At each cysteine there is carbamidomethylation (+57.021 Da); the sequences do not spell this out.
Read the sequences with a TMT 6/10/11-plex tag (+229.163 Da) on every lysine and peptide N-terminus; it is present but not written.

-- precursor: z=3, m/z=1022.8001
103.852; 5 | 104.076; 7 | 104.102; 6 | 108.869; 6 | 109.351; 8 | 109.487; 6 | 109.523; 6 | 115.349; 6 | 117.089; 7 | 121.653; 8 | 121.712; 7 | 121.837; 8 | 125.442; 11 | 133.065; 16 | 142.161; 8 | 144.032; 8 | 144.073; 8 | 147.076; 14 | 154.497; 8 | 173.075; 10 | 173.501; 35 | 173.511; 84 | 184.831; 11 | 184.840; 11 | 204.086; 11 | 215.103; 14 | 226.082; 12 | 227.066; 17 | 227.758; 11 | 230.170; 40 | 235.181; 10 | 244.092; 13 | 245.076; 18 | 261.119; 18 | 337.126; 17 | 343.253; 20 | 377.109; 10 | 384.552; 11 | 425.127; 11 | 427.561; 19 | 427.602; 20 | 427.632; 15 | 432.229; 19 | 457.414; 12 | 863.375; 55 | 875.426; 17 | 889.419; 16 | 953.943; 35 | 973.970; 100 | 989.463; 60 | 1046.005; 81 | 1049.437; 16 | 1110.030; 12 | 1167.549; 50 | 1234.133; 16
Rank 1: SDMQGDGEEQNKEALQDVEDENQ (99%)
Chemical formula: C117[13C]8H198N32[15N]2O53S | Monoisotopic mass: 3065.3773 Da | Bonds covered: 11 of 22 | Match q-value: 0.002 | From protein: 14-3-3 protein epsilon (YWHAE, P62258) | Location: 233-255 | Residues the ladder does not order: S1-D2, M3-D6, G7-E8, E9-K12, V18-E21
Annotation:
103.852; 5 = n/a | 104.076; 7 = n/a | 104.102; 6 = n/a | 108.869; 6 = n/a | 109.351; 8 = n/a | 109.487; 6 = n/a | 109.523; 6 = n/a | 115.349; 6 = n/a | 117.089; 7 = n/a | 121.653; 8 = n/a | 121.712; 7 = n/a | 121.837; 8 = n/a | 125.442; 11 = n/a | 133.065; 16 = n/a | 142.161; 8 = n/a | 144.032; 8 = n/a | 144.073; 8 = n/a | 147.076; 14 = y1 | 154.497; 8 = n/a | 173.075; 10 = n/a | 173.501; 35 = n/a | 173.511; 84 = n/a | 184.831; 11 = n/a | 184.840; 11 = n/a | 204.086; 11 = n/a | 215.103; 14 = n/a | 226.082; 12 = n/a | 227.066; 17 = n/a | 227.758; 11 = n/a | 230.170; 40 = tag ion | 235.181; 10 = n/a | 244.092; 13 = y2-NH3 | 245.076; 18 = n/a | 261.119; 18 = y2 | 337.126; 17 = n/a | 343.253; 20 = n/a | 377.109; 10 = n/a | 384.552; 11 = n/a | 425.127; 11 = n/a | 427.561; 19 = n/a | 427.602; 20 = n/a | 427.632; 15 = n/a | 432.229; 19 = b2 | 457.414; 12 = n/a | 863.375; 55 = b6 | 875.426; 17 = n/a | 889.419; 16 = b12++ | 953.943; 35 = b13++ | 973.970; 100 = n/a | 989.463; 60 = b14++ | 1046.005; 81 = b15++ | 1049.437; 16 = b8 | 1110.030; 12 = b16++ | 1167.549; 50 = b17++ | 1234.133; 16 = n/a

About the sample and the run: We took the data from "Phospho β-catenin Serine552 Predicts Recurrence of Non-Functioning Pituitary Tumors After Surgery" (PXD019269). Organism(s): Homo sapiens. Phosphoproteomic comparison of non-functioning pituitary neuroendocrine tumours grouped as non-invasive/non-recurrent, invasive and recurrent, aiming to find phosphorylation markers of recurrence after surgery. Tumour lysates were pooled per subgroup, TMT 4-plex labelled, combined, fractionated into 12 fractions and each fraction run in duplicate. The sample: material: pituitary tumour tissue; clinical group: non-functioning pituitary tumour; extract: TiO2 phosphopeptide enrichment; tmt channels: non-invasive/non-recurrent (126), invasive (127, 129), recurrent (130); fraction: bRPLC fraction 1. The enzyme used for digestion was trypsin. MS instrument: LTQ Orbitrap | fragmentation: HCD.